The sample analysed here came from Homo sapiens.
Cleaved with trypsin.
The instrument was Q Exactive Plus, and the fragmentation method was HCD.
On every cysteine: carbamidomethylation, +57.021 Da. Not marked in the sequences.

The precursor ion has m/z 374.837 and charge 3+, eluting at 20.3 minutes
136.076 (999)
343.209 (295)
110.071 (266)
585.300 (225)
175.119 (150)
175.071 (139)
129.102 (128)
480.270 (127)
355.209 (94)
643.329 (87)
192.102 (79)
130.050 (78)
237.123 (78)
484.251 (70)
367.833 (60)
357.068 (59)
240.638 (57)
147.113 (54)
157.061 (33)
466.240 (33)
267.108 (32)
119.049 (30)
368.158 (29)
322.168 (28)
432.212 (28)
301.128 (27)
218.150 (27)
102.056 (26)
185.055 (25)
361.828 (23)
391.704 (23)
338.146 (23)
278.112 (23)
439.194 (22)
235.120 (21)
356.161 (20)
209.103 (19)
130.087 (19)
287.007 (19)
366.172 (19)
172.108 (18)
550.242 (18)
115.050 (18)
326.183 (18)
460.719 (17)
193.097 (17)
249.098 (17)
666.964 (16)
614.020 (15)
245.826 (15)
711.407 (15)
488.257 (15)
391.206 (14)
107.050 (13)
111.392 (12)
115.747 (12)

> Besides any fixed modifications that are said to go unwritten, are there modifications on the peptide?
No.

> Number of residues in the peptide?
The peptide has 10 residues.

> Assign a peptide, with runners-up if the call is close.
DSGGYYHPAR
Conf.: very strong
Lower-ranked matches: none

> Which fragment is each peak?
  136.076 imm(Y)
  343.209 y3
  110.071 imm(H)
  175.119 y1
  175.071 a2
  480.270 y4
  643.329 y5
  240.638 y4++
  322.168 y5++
  432.212 y7++
  301.128 internal YH
  185.055 b2-H2O
  278.112 internal GGY
  235.120 internal HP
  172.108 y3++
  115.050 internal GG
  326.183 y3-NH3
  460.719 y8++